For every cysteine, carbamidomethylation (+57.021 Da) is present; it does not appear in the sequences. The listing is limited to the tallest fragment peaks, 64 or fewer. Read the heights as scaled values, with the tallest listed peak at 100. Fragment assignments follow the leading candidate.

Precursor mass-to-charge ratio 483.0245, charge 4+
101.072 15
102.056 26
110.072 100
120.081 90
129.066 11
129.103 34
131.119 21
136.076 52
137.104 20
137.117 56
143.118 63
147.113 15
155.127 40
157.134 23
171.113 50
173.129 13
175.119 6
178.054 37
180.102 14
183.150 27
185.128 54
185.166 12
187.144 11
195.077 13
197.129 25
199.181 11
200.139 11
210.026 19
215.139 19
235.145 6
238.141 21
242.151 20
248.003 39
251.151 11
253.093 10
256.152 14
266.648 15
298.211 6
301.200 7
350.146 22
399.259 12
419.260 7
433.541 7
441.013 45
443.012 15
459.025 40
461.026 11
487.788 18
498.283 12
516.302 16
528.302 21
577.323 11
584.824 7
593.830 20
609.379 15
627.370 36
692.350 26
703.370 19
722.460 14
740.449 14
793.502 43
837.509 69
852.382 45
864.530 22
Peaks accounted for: 102.056 -> immonium E; 110.072 -> immonium H; 185.128 -> y1; 298.211 -> y2; 350.146 -> int(PDH); 399.259 -> y3; 419.260 -> y7(2+); 487.788 -> y8(2+); 516.302 -> b4; 528.302 -> y4; 584.824 -> y10-18(2+); 593.830 -> y10(2+); 627.370 -> y5; 740.449 -> y6; 837.509 -> y7
Proposed peptides:
1) K(+8.01)HLEINPDHPIVETLR(+10.01) (confidence 99%)
Mods: a heavy SILAC label on K1 and a heavy SILAC label on R16 | Chemical formula: C73[13C]12H139N19[15N]6O25 | Precursor mass error: +4.7 ppm | Bonds covered: 10 of 15 | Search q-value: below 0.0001

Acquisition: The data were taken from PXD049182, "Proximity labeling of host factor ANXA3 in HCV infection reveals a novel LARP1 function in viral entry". The sample: organism: Homo sapiens; hepatitis C virus; strain: Huh7.5; material: cell lysate streptavidin pull-down; extract: biotinylated proteins, streptavidin enrichment, in-gel trypsin digest. Enzyme: trypsin. Setup: Q Exactive, HCD.